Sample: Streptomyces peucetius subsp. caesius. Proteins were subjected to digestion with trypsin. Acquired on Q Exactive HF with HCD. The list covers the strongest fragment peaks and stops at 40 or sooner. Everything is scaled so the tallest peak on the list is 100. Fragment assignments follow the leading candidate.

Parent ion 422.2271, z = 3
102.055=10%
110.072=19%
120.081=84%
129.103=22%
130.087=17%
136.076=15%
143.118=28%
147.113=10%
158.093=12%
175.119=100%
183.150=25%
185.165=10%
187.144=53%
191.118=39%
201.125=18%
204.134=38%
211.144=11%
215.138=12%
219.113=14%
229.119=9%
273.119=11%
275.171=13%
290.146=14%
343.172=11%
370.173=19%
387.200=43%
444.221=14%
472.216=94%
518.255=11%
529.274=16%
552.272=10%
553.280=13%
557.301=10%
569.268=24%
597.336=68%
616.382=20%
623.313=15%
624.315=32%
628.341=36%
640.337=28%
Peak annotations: {"175.119": "y(1)", "290.146": "y(2)", "387.200": "y(3)", "597.336": "y(5)", "343.172": "b(3)", "472.216": "b(4)", "569.268": "b(5)", "158.093": "y(1)-NH3", "273.119": "y(2)-NH3", "370.173": "y(3)-NH3", "444.221": "a(4)", "102.055": "Imm-E"}
Top candidate: RGEEPVPLPDR
Conf.: firm
Modifications: none; Monoisotopic mass: 1263.6571 Da; Bonds covered: 7 of 10; From protein: Alanine racemase (OGH68_18520, A0ABY6IC14); Residues: 81-91; Species: Streptomyces peucetius; Order not shown by the fragments: R1-E3, P7-L8